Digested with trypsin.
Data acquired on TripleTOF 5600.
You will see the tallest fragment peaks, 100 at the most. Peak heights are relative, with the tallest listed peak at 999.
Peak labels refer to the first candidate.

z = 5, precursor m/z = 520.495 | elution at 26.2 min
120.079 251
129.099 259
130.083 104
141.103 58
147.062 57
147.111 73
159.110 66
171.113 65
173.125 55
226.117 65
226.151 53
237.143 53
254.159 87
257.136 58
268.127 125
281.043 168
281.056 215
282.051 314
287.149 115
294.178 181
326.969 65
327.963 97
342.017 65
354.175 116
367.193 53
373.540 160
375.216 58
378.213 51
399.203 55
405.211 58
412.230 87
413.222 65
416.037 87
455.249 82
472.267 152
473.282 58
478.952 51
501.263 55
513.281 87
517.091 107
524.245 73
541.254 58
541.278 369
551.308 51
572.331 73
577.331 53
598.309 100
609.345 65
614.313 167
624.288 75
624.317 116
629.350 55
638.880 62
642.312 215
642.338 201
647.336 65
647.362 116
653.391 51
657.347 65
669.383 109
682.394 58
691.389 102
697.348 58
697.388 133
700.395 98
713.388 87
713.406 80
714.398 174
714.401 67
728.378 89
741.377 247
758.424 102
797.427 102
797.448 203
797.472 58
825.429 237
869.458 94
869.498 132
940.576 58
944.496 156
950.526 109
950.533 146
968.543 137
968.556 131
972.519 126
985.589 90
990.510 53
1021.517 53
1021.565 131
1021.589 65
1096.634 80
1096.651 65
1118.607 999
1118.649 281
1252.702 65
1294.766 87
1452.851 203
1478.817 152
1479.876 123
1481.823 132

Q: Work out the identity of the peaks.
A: 147.111 = y1 +K | 294.178 = y2 +F | 647.362 = y6 | 950.526 = y8 +FR | 1021.565 = y9 +A | 1118.607 = y10 +P | 373.540 = y10^3+ | 609.345 = y11^2+ +V | 577.331 = y16^3+ | 254.159 = b2 +PR | 412.230 = b4 +TG | 541.278 = b5 +E | 642.312 = b6 +T | 741.377 = b7 +V | 869.498 = b8 +K | 968.556 = b9 +V | 1096.651 = b10 +K | 1294.766 = b12 +PT | 691.389 = b13^2+ +S | 405.211 = y3-17 | 524.245 = b5-17 | 624.317 = b6-18 | 950.533 = b9-18 | 638.880 = b12-18^2+ | 682.394 = b13-18^2+ | 513.281 = a5 | 517.091 = precursor-17^5+ | 226.117 = internal-PGA | 354.175 = internal-PGAQ | 375.216 = internal-AFR | 472.267 = internal-PAFR | 120.079 = Imm-F

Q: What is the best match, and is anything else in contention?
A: PRTGETVKVKPTSVPAFRPGAQFK
Est. probability: 99%
Other possibilities: none

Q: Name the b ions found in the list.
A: b2, b4, b5, b6, b7, b8, b9, b10, b12 and b13.

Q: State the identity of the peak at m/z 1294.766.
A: m/z 1294.766 represents b12, namely the first 12 residues (PRTGETVKVKPT), charge 1+.